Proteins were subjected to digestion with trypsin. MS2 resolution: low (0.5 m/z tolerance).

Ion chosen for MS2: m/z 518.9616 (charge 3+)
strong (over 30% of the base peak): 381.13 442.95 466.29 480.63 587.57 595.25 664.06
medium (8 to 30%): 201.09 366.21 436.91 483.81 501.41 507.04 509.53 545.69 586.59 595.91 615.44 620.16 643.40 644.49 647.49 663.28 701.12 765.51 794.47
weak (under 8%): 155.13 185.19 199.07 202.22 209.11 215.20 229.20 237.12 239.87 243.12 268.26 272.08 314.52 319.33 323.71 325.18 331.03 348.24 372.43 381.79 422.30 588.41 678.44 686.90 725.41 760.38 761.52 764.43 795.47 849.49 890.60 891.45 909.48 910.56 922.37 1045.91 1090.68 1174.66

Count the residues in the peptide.
The peptide is 13 residues long.

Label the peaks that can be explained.
y1 155.13, y2 268.26, y5²⁺ 323.71, y6 761.52, y7 890.60, y9 1090.68, y9²⁺ 545.69, y10²⁺ 595.25, y11²⁺ 664.06, y11³⁺ 442.95, y12³⁺ 480.63, b2 229.20, b3 366.21, b7 794.47, b8 909.48, b10 1174.66, b10²⁺ 587.57, b12²⁺ 701.12, y6-H2O²⁺ 372.43, y10-H2O²⁺ 586.59, b3-H2O 348.24, b6-H2O 647.49, a2 201.09, y3 or y6²⁺ 381.13, b7 M+1 795.47, b8 M+1 910.56

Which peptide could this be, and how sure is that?
DLHVSIEDK(+8.01)EILK(+8.01) [0.99]